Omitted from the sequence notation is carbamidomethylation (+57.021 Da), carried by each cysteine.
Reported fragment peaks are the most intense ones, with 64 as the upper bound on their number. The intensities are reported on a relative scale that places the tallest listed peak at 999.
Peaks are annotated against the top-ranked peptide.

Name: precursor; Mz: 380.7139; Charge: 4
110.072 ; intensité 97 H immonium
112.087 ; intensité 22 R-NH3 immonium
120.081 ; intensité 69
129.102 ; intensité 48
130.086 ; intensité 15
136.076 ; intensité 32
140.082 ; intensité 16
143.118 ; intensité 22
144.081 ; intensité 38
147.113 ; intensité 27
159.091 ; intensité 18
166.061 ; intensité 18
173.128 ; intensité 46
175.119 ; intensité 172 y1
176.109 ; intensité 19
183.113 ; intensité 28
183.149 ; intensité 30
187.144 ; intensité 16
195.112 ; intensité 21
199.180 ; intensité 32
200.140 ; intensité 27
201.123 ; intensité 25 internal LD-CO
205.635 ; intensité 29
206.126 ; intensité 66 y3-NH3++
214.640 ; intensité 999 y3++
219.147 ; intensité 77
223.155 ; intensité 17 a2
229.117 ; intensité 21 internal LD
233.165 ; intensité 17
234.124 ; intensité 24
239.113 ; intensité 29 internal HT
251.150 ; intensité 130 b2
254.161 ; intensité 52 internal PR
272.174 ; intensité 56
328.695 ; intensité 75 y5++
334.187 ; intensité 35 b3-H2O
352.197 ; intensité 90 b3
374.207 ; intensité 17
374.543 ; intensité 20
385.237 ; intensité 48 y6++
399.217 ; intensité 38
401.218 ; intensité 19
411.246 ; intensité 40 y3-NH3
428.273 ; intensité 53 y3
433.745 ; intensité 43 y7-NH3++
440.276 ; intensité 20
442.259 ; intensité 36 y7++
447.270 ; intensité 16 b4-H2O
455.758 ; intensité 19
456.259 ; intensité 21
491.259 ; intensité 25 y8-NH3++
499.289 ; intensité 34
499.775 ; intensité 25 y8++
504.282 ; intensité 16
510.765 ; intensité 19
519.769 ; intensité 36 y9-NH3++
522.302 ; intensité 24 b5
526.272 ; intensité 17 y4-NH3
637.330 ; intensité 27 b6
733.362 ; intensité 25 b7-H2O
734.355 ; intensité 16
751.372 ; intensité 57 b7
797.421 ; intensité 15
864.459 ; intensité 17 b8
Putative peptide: LHTLGDNLLDPRR (prob. 99%)
Mods: none; Precursor mass error: -0.1 ppm; Matched intensity: 70%; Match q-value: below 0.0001; Protein: Laminin subunit beta-2 (Lamb2, Q61292); Protein positions: 255-267; Residues whose order the peaks leave open: L1-H2, L4-G5, L9-D10, P11-R12

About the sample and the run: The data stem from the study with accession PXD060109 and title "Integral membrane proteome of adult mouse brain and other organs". Species sampled: Mus musculus. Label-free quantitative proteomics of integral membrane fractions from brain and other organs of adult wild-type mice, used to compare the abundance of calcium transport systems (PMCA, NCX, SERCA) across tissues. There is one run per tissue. Experimental condition: genotype: wild type; material: lung; extract: integral membrane fraction (carbonate-extracted); time: adult. The proteins had been digested by trypsin.